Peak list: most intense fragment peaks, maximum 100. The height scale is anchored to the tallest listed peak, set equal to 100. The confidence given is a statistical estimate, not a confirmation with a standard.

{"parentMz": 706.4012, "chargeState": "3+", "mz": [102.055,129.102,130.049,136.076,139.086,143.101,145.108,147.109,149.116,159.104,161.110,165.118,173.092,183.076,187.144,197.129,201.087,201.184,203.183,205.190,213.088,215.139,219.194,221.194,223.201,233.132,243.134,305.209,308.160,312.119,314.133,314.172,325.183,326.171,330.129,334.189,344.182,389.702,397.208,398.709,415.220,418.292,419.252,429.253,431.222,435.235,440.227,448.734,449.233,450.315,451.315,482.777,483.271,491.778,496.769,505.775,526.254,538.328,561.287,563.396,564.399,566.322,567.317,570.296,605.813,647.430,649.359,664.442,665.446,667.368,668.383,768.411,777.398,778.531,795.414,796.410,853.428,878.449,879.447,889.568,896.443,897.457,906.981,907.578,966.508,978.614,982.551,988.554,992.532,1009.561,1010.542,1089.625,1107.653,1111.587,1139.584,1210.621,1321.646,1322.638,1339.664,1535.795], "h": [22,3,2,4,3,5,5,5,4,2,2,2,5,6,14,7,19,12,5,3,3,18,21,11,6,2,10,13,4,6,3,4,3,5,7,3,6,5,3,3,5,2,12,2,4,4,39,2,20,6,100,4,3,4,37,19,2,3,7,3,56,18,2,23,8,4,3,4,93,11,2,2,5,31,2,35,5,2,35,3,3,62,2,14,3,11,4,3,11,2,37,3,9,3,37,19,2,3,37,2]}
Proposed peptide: (itraq8)-NFTETIEAQ(deam)ITLK(itraq8)
Probability correct: 0.99
Runners-up: none
Mods: an iTRAQ 8-plex tag on the N-terminus, deamidation on Q9 and an iTRAQ 8-plex tag on K13
Chemical formula: C81[13C]14H157N21[15N]2O30
Calculated monoisotopic mass: 2116.1877 Da
Share of listed intensity explained: 69%
Bond coverage: 12 of 12
Marked peaks: 102.055: E immonium | 173.092: int EA-CO | 183.076: int EA-H2O | 187.144: int TI-CO | 197.129: int TI-H2O | 201.087: int EA | 215.139: int TI | 243.134: int IE | 305.209: intact tag | 312.119: int EAQ(deam)-H2O | 314.172: int IEA | 326.171: int ETI-H2O | 330.129: int EAQ(deam) | 344.182: int ETI | 415.220: int TIEA | 419.252: b(1) | 451.315: y(1) | 538.328: a(2) | 564.399: y(2) | 566.322: b(2) | 647.430: y(3)-H2O | 649.359: b(3)-H2O | 665.446: y(3) | 667.368: b(3) | 768.411: a(4) | 778.531: y(4) | 796.410: b(4) | 879.447: b(5)-H2O | 889.568: y(5)-H2O | 897.457: b(5) | 907.578: y(5) | 978.614: y(6) | 982.551: a(6) | 992.532: b(6)-H2O | 1010.542: b(6) | 1107.653: y(7) | 1111.587: a(7) | 1139.584: b(7) | 1210.621: b(8) | 1321.646: b(9)-H2O | 1322.638: b(9)-NH3 | 1339.664: b(9) | 1535.795: b(11)-H2O

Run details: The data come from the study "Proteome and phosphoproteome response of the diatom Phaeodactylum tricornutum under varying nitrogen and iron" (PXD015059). Species: Phaeodactylum tricornutum. Experimental condition: material: cells. Protease for the digest: trypsin. Instrument = LTQ Orbitrap Velos.